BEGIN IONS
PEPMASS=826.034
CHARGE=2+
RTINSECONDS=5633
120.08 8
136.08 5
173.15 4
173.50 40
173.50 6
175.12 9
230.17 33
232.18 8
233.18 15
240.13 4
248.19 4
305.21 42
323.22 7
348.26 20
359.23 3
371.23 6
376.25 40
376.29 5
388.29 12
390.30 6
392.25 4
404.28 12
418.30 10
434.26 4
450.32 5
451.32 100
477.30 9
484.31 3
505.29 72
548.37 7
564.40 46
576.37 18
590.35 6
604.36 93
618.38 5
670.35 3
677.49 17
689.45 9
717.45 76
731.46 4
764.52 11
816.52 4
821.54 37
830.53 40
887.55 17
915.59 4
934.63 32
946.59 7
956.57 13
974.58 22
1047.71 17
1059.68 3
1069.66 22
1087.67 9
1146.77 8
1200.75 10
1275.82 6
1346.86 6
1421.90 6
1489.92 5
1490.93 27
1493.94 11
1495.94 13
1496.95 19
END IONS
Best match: (tmtpro)-AEVILGSIIK(tmtpro) (99%)
Modified residues: a TMTpro tag on the N-terminus and a TMTpro tag on K10
Formula: C64[13C]14H137N13[15N]4O20
Calculated monoisotopic mass: 1650.0577 Da
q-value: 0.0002
Order not shown by the fragments: none
Peak annotations:
  451.32 y1
  564.40 y2
  677.49 y3
  764.52 y4
  821.54 y5
  934.63 y6
  1047.71 y7
  1146.77 y8
  1275.82 y9
  376.25 b1
  505.29 b2
  604.36 b3
  717.45 b4
  830.53 b5
  887.55 b6
  974.58 b7
  1087.67 b8
  1200.75 b9
  956.57 b7-18
  1069.66 b8-18
  348.26 a1
  477.30 a2
  576.37 a3
  689.45 a4
  946.59 a7
  1059.68 a8
  371.23 ILGS internal
  305.21 cleaved tag

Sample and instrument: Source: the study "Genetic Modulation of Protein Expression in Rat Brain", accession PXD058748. Sample species: Rattus norvegicus. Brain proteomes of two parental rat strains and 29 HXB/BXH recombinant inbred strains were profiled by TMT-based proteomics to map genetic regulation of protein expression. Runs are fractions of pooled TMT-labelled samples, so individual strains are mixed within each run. The sample: material: whole brain. Digestion was done with trypsin. Instrument and fragmentation method: Orbitrap Fusion, HCD.